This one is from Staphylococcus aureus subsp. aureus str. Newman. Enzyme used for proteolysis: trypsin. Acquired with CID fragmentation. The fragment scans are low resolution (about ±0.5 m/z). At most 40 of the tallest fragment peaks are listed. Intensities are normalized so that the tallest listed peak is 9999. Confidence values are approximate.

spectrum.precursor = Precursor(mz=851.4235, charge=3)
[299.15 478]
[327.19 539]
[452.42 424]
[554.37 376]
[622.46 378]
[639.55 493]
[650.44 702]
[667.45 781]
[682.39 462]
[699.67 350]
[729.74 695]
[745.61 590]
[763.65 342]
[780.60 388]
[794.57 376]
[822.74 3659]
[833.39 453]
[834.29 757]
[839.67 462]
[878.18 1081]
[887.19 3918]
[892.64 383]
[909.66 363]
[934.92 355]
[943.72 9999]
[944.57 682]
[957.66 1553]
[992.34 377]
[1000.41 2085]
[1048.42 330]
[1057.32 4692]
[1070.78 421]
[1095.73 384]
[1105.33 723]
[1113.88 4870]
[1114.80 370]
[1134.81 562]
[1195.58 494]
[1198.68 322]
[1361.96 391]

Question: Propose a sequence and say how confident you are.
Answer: YYLNIIEGEWHPQDLNDSPLK[Label:13C(6)15N(2)] (99%)

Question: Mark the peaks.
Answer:
a2 299.15
b2 327.19
y4 452.42
b4 554.37
b5-NH3 650.44
b5 667.45
y12 2+ 729.74
b6 780.60
y7 794.57
y14 2+ or b13 2+ 822.74
y15-H2O 2+ 878.18
y15 2+ 887.19
y16 2+ 943.72
y17 2+ 1000.41
y18 2+ 1057.32
b9 1095.73
y19 2+ 1113.88

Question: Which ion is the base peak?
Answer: That's y16 2+ at m/z 943.72, in other words the last 16 residues (IEGEWHPQDLNDSPLK), charge 2+.

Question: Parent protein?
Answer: Uncharacterized protein (NWMN_1848, A0A0H3KHK4), residues 20 to 40.